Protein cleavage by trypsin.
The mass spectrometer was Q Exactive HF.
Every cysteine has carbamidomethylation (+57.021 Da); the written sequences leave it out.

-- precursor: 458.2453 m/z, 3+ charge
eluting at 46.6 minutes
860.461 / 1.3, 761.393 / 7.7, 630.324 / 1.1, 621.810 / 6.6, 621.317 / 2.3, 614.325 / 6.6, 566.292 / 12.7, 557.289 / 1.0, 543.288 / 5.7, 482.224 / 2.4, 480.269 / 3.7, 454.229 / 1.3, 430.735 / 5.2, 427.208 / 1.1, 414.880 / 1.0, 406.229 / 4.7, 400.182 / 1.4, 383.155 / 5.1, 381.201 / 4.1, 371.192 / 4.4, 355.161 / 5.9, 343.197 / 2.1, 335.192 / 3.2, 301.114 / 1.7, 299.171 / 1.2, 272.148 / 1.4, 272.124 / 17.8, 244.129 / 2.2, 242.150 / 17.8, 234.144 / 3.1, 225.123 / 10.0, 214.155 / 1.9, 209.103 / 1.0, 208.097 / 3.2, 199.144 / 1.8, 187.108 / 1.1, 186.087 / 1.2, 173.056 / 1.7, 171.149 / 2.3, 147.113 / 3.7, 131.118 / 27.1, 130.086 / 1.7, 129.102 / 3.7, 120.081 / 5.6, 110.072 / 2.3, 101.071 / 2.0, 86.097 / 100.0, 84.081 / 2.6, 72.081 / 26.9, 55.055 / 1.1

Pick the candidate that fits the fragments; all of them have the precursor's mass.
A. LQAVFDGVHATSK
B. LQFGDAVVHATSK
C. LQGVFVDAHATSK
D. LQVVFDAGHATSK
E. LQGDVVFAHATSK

Selected: E, LQGDVVFAHATSK. Matched b and y ion counts: 9 for A, 9 for B, 11 for C, 9 for D and 16 for E.

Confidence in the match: firm, 99%
Peak identities: 72.081 = immonium V, 84.081 = immonium K-NH3, 86.097 = immonium L/I, 101.071 = immonium Q, 110.072 = immonium H, 120.081 = immonium F, 129.102 = y1-H2O, 130.086 = y1-NH3, 147.113 = y1, 171.149 = internal VV-CO, 173.056 = internal GD, 186.087 = internal QG, 199.144 = internal VV, 209.103 = internal AH, 214.155 = a2, 225.123 = b2-NH3, 234.144 = y2, 242.150 = b2, 272.124 = internal GDV, 272.148 = y5^2, 299.171 = b3, 301.114 = internal QGD, 335.192 = y3, 371.192 = internal GDVV, 381.201 = y7^2, 400.182 = internal QGDV, 406.229 = y4, 427.208 = internal FAHA, 430.735 = y8^2, 480.269 = y9^2, 543.288 = y5, 557.289 = y11-H2O^2, 566.292 = y11^2, 614.325 = y6, 621.317 = y12-H2O^2, 621.810 = y12-NH3^2, 630.324 = y12^2, 761.393 = y7, 860.461 = y8